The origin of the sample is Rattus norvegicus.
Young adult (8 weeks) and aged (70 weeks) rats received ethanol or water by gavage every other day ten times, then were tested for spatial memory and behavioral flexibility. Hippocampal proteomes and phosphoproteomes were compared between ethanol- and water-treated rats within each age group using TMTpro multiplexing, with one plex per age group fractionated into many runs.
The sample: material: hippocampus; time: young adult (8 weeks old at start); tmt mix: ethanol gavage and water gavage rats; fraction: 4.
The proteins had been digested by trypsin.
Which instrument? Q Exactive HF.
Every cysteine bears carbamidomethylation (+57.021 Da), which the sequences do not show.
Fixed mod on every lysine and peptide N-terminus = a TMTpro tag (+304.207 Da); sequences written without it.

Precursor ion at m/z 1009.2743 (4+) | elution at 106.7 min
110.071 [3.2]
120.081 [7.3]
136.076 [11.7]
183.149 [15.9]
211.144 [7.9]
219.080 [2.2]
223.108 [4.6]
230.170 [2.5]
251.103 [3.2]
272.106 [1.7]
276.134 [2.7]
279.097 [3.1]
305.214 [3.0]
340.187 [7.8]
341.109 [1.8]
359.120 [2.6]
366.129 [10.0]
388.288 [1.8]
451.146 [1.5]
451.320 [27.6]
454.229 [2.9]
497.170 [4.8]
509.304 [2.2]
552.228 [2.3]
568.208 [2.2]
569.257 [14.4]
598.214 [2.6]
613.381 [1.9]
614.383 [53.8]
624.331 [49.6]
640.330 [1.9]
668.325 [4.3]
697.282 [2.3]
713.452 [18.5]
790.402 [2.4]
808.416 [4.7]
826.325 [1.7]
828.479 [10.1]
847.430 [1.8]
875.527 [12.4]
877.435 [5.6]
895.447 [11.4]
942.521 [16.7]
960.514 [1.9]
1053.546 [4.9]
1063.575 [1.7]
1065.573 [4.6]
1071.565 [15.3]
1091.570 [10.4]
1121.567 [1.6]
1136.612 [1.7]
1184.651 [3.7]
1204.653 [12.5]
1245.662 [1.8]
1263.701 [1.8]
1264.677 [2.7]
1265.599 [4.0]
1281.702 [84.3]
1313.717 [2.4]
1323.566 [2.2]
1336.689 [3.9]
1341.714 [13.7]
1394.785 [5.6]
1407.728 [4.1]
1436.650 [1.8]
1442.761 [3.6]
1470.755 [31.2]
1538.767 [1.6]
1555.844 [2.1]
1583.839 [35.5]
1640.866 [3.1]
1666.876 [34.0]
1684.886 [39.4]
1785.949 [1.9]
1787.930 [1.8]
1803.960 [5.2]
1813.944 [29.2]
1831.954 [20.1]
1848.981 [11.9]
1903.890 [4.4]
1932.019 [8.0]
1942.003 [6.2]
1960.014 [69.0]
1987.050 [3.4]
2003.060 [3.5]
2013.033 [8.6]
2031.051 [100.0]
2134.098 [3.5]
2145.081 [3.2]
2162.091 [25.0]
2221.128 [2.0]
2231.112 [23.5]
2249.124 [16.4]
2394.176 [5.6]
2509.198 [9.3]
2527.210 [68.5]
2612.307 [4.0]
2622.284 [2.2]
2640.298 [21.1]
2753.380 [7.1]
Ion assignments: 451.320 [y1 +K] | 614.383 [y2 +Y] | 713.452 [y3 +V] | 828.479 [y4 +D] | 942.521 [y5 +N] | 1071.565 [y6 +E] | 1184.651 [y7 +I] | 1281.702 [y8 +P] | 1394.785 [y9 +L] | 1785.949 [y12 +YDL] | 509.304 [b2 +GF] | 624.331 [b3 +D] | 808.416 [b5 +PS] | 895.447 [b6 +S] | 1091.570 [b8 +PV] | 1204.653 [b9 +L] | 1341.714 [b10 +H] | 1470.755 [b11 +E] | 1583.839 [b12 +L] | 1684.886 [b13 +T] | 1831.954 [b14 +F] | 1960.014 [b15 +Q] | 2031.051 [b16 +A] | 2162.091 [b17 +M] | 2249.124 [b18 +S] | 2527.210 [b20 +YD] | 2640.298 [b21 +L] | 2753.380 [b22 +L] | 1053.546 [y6-H2O] | 1263.701 [y8-H2O] | 1264.677 [y8-NH3] | 790.402 [b5-H2O] | 877.435 [b6-H2O] | 1666.876 [b13-H2O] | 1813.944 [b14-H2O] | 1942.003 [b15-H2O] | 2013.033 [b16-H2O] | 2145.081 [b17-NH3] | 2231.112 [b18-H2O] | 2394.176 [b19-H2O] | 2509.198 [b20-H2O] | 2622.284 [b21-H2O] | 1063.575 [a8] | 1313.717 [a10] | 1442.761 [a11] | 1555.844 [a12] | 1803.960 [a14] | 1932.019 [a15] | 2003.060 [a16] | 2134.098 [a17] | 2221.128 [a18] | 2612.307 [a21] | 183.149 [internal-LP-CO] | 211.144 [internal-LP] | 219.080 [internal-MS] | 223.108 [internal-SY-CO] | 251.103 [internal-SY] | 276.134 [internal-FQ] | 279.097 [internal-YD] | 340.187 [internal-PIE] | 341.109 [internal-END-H2O] | 359.120 [internal-END] | 366.129 [internal-SYD] | 454.229 [internal-PIEN] | 497.170 [internal-MSYD] | 569.257 [internal-PIEND] | 668.325 [internal-PIENDV] | 110.071 [immonium H] | 120.081 [immonium F] | 136.076 [immonium Y] | 305.214 [tag ion]
Candidate: GFDPSSPVLHELTFQAMSYDLLPIENDVYK
P(correct): 0.99
Other contenders: none
Mods: only the fixed ones
Theoretical neutral mass: 4033.0680 Da
Precursor mass error: +0.0 ppm
Cleavages seen: 25 of 29
Order taken from the database: G1-F2, P4-S5, P7-V8, Y19-D20